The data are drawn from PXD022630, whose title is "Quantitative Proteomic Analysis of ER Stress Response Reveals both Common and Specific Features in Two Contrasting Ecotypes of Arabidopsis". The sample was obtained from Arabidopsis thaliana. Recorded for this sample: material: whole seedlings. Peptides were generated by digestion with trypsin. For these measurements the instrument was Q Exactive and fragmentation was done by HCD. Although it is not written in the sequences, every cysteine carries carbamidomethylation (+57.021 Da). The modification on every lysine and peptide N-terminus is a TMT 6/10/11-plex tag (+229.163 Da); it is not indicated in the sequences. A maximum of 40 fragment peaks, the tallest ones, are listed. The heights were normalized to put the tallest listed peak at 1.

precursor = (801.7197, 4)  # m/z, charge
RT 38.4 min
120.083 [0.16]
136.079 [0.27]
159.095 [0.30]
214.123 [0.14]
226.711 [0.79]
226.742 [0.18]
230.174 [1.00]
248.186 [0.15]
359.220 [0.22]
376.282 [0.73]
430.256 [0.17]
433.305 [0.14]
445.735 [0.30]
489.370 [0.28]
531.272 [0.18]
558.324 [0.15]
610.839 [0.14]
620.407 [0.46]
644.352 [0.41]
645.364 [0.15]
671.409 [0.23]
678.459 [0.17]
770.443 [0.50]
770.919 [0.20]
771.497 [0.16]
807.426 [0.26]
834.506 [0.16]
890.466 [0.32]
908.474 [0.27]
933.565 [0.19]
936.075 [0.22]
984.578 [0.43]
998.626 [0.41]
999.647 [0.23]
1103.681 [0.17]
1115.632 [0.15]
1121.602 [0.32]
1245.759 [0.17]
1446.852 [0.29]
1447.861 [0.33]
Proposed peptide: GDEIYTVNVIDSEALKPVGQQLK
Probability correct: 90%
Molecular formula: C135[13C]12H242N31[15N]3O44
Monoisotopic mass: 3202.8058 Da
Mass error: +13.7 ppm
Intensity explained: 43%
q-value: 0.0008
Observed mass: 3202.850 Da
Order not fixed by the main ion series: G1-E3, V7-N8, V9-I10, D11-L15, P17-Q21
Annotation: 136.079: imm(Y), 230.174: tag ion, 376.282: y1, 489.370: y2, 531.272: b3, 644.352: b4, 645.364: b4 isotope, 678.459: y8++, 807.426: b5, 890.466: b6-H2O, 908.474: b6, 936.075: y13++, 998.626: y7, 1121.602: b8